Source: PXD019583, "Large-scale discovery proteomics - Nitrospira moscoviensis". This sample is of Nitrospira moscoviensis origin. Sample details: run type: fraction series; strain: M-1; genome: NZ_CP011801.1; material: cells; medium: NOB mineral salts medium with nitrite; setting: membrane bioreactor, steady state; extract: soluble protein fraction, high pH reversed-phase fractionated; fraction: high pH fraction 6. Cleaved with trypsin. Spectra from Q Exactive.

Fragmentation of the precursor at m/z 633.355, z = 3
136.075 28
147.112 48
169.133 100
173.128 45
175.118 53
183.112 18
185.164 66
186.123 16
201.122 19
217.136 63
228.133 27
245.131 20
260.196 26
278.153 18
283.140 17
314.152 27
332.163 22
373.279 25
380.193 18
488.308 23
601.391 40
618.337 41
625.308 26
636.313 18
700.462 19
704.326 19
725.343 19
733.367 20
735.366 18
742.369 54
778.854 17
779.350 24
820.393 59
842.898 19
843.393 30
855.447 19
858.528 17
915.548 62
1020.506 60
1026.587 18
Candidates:
1. INGKAEEIQGGTVLDLLK (prob. 99%)
PTMs: none
Formula: C83H144N22O28
Calculated monoisotopic mass: 1897.0520 Da
Intensity explained: 31%
Backbone bonds with an ion: 11 of 17
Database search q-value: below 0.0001
Protein: Putative Thiamine biosynthesis protein ThiS (NITMOv2_2396, A0A0K2GCX3)
Position in protein: 5-22
Neutral mass: 1897.043 Da
Stretches of unproven order: I1-N2, G3-E7, G11-T12
Peak labels:
915.55 → y_9+
742.37 → b_7+
147.11 → y_1+
601.39 → y_5+
228.13 → b_2+
260.20 → y_2+
373.28 → y_3+
488.31 → y_4+
725.34 → b_7-NH3+
700.46 → y_6+
855.45 → b_8+
1026.59 → y_10-NH3+
858.53 → y_8+
Probable second peptide in the scan: LMSISDALMQR, charge 2, m/z 632.82; its peaks: y_1+ 175.12, b_2+ 245.13, b_3+ 332.16, y_5+ 618.34, y_6+ 733.37, y_7+ 820.39, y_9+ 1020.51